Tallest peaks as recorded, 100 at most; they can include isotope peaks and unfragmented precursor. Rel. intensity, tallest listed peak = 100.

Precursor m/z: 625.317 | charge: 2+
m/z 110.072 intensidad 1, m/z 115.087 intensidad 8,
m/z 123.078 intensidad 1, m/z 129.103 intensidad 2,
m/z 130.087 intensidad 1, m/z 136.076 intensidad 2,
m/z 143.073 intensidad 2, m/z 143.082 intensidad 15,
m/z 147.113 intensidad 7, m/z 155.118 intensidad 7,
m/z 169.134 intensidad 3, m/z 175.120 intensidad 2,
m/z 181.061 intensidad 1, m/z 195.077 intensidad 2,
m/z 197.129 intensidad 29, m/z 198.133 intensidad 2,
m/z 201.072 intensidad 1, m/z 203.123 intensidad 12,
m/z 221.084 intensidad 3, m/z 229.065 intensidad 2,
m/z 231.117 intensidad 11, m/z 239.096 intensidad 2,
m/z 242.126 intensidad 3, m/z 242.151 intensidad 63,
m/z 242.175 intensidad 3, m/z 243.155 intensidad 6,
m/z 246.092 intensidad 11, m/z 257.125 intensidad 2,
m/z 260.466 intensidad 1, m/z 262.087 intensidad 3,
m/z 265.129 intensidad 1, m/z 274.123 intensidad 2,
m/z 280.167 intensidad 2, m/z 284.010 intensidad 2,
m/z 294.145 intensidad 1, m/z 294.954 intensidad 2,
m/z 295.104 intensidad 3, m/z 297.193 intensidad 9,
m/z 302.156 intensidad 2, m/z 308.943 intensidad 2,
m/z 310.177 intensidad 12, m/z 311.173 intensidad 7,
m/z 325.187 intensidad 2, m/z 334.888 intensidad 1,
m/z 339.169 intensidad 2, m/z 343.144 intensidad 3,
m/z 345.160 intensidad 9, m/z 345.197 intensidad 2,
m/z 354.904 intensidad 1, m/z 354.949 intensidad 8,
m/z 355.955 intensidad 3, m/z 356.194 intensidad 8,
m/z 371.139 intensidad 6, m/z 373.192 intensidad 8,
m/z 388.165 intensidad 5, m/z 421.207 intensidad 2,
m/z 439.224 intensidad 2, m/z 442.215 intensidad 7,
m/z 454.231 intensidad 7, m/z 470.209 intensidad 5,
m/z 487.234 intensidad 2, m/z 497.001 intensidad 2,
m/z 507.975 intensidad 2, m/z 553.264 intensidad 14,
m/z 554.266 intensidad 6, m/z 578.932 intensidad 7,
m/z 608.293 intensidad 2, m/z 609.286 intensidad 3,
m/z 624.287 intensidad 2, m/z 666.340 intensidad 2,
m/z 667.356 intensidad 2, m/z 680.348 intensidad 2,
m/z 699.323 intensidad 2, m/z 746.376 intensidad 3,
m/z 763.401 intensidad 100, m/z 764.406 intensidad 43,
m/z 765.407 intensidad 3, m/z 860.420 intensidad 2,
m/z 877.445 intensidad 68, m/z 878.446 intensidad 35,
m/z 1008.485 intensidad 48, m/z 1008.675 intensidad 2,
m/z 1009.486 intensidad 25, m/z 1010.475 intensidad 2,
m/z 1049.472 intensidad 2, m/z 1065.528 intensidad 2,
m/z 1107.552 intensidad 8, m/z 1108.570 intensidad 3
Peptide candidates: {"AAVMNPINEYK": "99%"}
Elemental formula: C55H88N14O17S; Source protein: Conserved oligomeric Golgi complex subunit 6 (COG6, Q9Y2V7); Residues: 629-639; Protein's organism: Homo sapiens; Measured neutral mass: 1248.619 Da
Fragment assignments: 115.087 a2 | 129.103 y1-H2O | 130.087 y1-NH3 | 136.076 immonium Y | 143.082 b2 | 147.113 y1 | 203.123 internal VM-CO | 231.117 internal VM | 242.151 b3 | 243.155 b3 iso1 | 246.092 internal MN | 302.156 internal AVM | 310.177 y2 | 325.187 internal NPI | 343.144 internal MNP | 345.160 internal VMN | 345.197 a4 | 373.192 b4 | 421.207 y3-H2O | 439.224 y3 | 442.215 internal VMNP | 454.231 internal PINE | 470.209 b5-NH3 | 487.234 b5 | 553.264 y4 | 554.266 y4 iso1 | 680.348 b7-NH3 | 746.376 y6-NH3 | 763.401 y6 | 764.406 y6 iso1 | 765.407 y6 iso2 | 860.420 y7-NH3 | 877.445 y7 | 878.446 y7 iso1 | 1008.485 y8 | 1009.486 y8 iso1 | 1107.552 y9

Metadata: The biological material was derived from Homo sapiens. Fragmentation: HCD.